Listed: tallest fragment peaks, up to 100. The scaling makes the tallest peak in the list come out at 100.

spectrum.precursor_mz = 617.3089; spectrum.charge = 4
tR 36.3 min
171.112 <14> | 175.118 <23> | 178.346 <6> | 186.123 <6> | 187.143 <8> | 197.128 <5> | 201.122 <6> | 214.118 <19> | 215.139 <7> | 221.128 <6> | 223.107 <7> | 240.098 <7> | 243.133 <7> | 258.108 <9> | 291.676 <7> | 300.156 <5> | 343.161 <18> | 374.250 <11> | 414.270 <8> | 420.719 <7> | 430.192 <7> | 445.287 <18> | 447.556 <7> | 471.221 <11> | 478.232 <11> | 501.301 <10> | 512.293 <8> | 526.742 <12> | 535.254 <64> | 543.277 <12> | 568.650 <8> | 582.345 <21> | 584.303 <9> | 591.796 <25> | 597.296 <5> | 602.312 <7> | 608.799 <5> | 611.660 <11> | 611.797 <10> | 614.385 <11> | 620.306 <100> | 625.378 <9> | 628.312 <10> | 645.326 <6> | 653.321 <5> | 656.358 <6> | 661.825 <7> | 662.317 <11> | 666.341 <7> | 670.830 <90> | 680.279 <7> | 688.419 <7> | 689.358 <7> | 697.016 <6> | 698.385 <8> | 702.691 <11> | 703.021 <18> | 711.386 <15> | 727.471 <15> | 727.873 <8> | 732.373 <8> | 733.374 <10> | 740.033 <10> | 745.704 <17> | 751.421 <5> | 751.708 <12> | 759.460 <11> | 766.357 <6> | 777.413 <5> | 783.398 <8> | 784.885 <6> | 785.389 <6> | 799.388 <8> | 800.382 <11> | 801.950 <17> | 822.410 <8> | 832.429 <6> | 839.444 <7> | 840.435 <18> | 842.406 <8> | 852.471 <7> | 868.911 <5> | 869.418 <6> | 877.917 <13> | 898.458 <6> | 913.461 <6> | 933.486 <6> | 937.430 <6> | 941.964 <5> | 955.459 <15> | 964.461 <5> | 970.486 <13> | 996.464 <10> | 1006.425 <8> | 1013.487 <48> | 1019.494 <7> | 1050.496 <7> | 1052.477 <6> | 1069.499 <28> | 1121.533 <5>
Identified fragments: 175.118 y_1; 374.250 y_3; 445.287 y_4; 582.345 y_5; 291.676 y_5++; 711.386 y_6; 840.435 y_7; 420.719 y_7++; 955.459 y_8; 478.232 y_8++; 1069.499 y_9; 535.254 y_9++; 591.796 y_10++; 620.306 y_11++; 670.830 y_12++; 447.556 y_12+++; 784.885 y_14++; 842.406 y_15++; 877.917 y_16++; 941.964 y_17++; 628.312 y_17+++; 751.708 y_20+++; 214.118 b_2; 343.161 b_3; 471.221 b_4; 584.303 b_5; 898.458 b_8; 1013.487 b_9; 1052.477 y_9-NH3; 526.742 y_9-NH3++; 611.797 y_11-NH3++; 661.825 y_12-H2O++; 662.317 y_12-NH3++; 868.911 y_16-H2O++; 996.464 b_9-NH3; 869.418 b_16-H2O++; 186.123 a_2; 171.112 int. GI; 187.143 int. LT-CO; 197.128 int. LT-H2O; 215.139 int. LT; 240.098 int. EQ-H2O; 243.133 int. LE; 258.108 int. EQ; 430.192 int. KADD; 785.389 y_14++ isotope
Sequence: [Carbamyl]-GLEQLKADDLTGINDEEHAAKR
Conf.: 0.85
Runners-up: none of these (confidence 0.15)
Modified residues: carbamylation on the N-terminus | Molecular formula: C102H168N32O39

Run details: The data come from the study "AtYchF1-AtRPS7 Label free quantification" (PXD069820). The sample was sourced from Arabidopsis thaliana. Conditions of this sample: material: whole seedlings; time: 11 days old. The enzyme used for digestion was trypsin. MS/MS on Orbitrap Fusion Lumos, fragmentation by HCD.